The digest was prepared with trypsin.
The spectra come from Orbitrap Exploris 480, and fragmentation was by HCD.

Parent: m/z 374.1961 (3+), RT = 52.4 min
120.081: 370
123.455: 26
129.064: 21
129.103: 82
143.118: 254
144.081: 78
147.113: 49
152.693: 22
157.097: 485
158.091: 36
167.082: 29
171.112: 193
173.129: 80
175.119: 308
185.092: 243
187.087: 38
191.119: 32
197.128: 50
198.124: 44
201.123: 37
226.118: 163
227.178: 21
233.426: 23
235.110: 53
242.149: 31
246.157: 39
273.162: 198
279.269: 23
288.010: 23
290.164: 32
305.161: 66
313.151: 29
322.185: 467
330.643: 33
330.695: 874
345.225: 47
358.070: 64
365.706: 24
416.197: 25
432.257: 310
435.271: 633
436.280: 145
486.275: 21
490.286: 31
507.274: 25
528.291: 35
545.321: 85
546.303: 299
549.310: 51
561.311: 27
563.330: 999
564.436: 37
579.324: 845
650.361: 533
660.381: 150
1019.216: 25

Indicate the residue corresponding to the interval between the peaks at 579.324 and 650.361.
Gap of 71.037 observed, consistent with residue mass 71.037 for alanine (A).

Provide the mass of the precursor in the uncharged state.
In daltons, 1119.566, from (m/z − 1.00728) × 3.

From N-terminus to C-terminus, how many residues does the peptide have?
The peptide is 10 residues long.

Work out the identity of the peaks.
175.12 (y1 +R); 322.19 (y2 +F); 579.32 (y5 +VSA); 290.16 (y5++); 650.36 (y6 +A); 242.15 (b2 +QL); 158.09 (y1-NH3); 305.16 (y2-NH3); 561.31 (y5-H2O); 120.08 (imm. F)

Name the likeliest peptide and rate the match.
QLDNAVSAFR [probable]

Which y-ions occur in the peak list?
y1, y2, y5 and y6.

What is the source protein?
Trafficking protein particle complex 8 (Trappc8, A0A286YCX6), residues 616 to 625.